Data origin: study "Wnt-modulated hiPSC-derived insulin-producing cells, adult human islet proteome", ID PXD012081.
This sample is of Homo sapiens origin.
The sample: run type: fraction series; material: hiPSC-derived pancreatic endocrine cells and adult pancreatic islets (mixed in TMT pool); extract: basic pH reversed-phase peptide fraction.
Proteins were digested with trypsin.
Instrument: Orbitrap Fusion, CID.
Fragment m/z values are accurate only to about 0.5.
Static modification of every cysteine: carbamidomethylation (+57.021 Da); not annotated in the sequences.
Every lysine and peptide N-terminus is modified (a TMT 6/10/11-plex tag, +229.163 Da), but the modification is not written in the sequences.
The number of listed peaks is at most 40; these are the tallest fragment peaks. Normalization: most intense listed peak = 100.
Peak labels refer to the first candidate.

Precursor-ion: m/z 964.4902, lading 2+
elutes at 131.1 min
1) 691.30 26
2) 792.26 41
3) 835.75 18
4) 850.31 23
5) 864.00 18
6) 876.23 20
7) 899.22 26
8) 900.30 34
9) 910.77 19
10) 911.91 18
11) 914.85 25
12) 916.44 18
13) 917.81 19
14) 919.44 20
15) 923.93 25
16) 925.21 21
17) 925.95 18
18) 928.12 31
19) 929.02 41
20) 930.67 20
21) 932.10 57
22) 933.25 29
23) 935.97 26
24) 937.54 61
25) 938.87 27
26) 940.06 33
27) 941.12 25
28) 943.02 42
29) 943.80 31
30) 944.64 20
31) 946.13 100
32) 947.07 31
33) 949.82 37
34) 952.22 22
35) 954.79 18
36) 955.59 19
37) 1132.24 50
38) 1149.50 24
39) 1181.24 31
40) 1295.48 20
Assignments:
y5+: 850.31
y8+: 1181.24
y10++: 691.30
b9+: 1149.50
precursor-H2O++: 955.59
Call: MDASLSMLANCEK
Confidence: highly likely
Alternatives: none in contention
Mods: only the fixed ones | Mass error: +2.1 ppm | Explained intensity: 10% | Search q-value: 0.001 | Protein: Dynein axonemal light chain 1 (DNAL1, Q4LDG9) | Position in protein: 40-52 | Species: Homo sapiens | Measured neutral mass: 1926.966 Da